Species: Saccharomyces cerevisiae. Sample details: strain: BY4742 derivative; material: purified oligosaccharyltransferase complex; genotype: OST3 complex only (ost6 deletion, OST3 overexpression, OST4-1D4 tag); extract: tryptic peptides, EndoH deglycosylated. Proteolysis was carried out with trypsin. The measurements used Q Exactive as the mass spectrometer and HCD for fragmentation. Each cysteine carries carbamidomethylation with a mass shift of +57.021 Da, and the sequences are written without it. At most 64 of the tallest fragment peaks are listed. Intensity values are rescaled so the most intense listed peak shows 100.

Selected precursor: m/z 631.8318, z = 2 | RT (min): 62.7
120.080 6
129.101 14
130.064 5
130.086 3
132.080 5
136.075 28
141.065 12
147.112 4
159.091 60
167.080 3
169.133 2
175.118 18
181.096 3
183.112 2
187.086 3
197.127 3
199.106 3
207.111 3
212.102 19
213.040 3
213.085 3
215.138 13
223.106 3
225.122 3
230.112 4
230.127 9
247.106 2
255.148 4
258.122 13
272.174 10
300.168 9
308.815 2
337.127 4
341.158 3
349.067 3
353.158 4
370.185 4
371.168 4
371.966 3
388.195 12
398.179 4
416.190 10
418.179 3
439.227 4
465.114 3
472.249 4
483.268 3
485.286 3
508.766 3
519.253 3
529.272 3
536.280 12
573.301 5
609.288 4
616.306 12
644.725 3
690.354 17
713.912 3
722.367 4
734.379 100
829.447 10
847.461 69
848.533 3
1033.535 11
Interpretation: GTAWLTPPTYR 99%
Mods: none
Formula: C59H87N15O16
Calculated mass: 1261.6455 Da
Mass error: +2.8 ppm
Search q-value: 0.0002
Organism: Saccharomyces cerevisiae
Order not shown by the fragments: G1-A3, T6-P7, T9-Y10
Assignments: 136.075 is imm(Y); 141.065 is b2-H2O; 159.091 is imm(W); 175.118 is y1; 181.096 is int. TP-H2O; 197.127 is int. LT-H2O; 199.106 is int. TP; 212.102 is b3-H2O; 215.138 is int. LT; 230.112 is b3; 230.127 is int. AW-CO; 258.122 is int. AW; 272.174 is int. WL-CO; 300.168 is int. WL; 388.195 is a4; 398.179 is b4-H2O; 416.190 is b4; 439.227 is y3; 472.249 is int. TAWL; 519.253 is y4-NH3; 529.272 is b5; 536.280 is y4; 616.306 is y5-NH3; 734.379 is y6; 829.447 is y7-H2O; 847.461 is y7; 1033.535 is y8